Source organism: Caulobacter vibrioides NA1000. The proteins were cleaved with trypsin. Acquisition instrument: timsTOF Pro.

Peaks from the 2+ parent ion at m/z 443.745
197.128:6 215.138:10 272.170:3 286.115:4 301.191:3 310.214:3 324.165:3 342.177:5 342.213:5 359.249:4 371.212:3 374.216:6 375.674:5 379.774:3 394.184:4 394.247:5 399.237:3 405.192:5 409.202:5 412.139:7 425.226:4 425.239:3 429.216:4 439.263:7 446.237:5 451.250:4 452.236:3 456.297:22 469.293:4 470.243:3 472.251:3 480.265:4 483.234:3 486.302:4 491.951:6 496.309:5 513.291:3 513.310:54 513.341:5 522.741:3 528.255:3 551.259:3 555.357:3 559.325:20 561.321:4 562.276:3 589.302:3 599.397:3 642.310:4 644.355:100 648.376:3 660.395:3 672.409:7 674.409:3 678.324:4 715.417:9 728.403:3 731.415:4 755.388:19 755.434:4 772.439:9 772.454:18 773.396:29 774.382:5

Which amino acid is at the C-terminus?
Arginine, written R.

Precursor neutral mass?
With 1.00728 as the proton mass, (m/z − 1.00728) × 2 = 885.475 Da.

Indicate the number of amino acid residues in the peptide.
Residues: 8.

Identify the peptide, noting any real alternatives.
LEMGPLAR (prob. 0.99)

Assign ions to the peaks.
456.30 -> y4, 513.31 -> y5, 644.36 -> y6, 773.40 -> y7, 528.26 -> b5, 342.21 -> y3-17, 439.26 -> y4-17, 755.39 -> y7-18, 215.14 -> a2